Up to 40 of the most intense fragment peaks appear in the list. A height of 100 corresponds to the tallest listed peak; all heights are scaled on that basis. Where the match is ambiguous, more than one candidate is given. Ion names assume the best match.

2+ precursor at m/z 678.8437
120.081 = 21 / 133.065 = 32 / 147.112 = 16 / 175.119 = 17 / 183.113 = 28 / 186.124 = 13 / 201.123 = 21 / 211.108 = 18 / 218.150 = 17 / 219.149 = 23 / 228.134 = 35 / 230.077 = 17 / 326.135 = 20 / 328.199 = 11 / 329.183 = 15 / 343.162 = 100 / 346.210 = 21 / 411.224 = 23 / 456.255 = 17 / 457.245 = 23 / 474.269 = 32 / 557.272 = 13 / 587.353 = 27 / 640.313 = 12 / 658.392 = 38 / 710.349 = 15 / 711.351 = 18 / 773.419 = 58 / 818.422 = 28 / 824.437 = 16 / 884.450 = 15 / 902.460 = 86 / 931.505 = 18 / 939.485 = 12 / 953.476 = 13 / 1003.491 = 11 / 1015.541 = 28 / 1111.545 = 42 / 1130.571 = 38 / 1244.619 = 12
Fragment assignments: immonium F (120.081); y1 (175.119); a2 (219.149); y6 (710.349)
Sequence: VFGTELATEAYR [0.60]
Observed mass: 1355.673 Da
Probable second peptide in the scan: LNDLEDALQQAK/2 at m/z 679.35, with y1 (147.112); y2 (218.150); b2 (228.134); b3 (343.162); y3 (346.210); y4 (474.269); y5 (587.353); y6 (658.392); y7 (773.419); y8 (902.460); y9 (1015.541); y10 (1130.571); y11 (1244.619)

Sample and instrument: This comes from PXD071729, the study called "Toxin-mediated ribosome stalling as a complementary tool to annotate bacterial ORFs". Sample source (organism): Mycobacterium tuberculosis H37Rv. For digestion, trypsin was used. Instrument | Orbitrap Eclipse.